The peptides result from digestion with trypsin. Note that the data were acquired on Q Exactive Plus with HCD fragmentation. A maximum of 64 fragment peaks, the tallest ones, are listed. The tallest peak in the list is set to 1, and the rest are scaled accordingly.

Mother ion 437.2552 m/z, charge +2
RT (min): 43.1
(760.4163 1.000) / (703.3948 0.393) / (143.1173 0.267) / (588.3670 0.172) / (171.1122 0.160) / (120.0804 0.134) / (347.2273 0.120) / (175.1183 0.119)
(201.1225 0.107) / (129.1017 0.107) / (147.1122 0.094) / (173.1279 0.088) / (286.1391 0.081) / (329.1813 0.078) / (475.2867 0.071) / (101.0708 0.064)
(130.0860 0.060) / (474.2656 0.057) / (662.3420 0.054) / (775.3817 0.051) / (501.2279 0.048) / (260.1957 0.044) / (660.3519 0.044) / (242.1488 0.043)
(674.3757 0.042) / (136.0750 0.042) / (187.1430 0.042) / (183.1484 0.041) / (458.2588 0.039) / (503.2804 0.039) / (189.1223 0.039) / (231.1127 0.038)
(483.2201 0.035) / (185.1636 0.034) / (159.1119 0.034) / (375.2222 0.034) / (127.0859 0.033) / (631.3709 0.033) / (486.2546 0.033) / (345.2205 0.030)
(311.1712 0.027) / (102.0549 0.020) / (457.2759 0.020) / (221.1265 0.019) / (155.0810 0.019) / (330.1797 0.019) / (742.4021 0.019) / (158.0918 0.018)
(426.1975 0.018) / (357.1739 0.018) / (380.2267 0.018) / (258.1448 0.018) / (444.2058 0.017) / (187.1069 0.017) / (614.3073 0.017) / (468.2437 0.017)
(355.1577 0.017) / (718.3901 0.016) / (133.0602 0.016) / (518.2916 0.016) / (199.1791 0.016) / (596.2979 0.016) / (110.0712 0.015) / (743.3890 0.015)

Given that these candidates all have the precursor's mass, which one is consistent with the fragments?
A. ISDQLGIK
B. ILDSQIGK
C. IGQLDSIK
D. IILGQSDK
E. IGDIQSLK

Choose E, IGDIQSLK. Matched b and y ions by option: 6 for A, 2 for B, 7 for C, 2 for D and 10 for E.

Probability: 0.99
Annotated peaks:
101.0708 immonium Q
129.1017 y1-H2O
130.0860 y1-NH3
143.1173 a2
147.1122 y1
171.1122 b2
173.1279 SL-CO internal
201.1225 SL internal
242.1488 IQ internal
258.1448 a3
260.1957 y2
286.1391 b3
311.1712 IQS-H2O internal
329.1813 IQS internal
347.2273 y3
357.1739 DIQ internal
444.2058 DIQS internal
457.2759 y4-H2O
458.2588 y4-NH3
475.2867 y4
588.3670 y5
596.2979 b6-H2O
614.3073 b6
703.3948 y6
742.4021 y7-H2O
743.3890 y7-NH3
760.4163 y7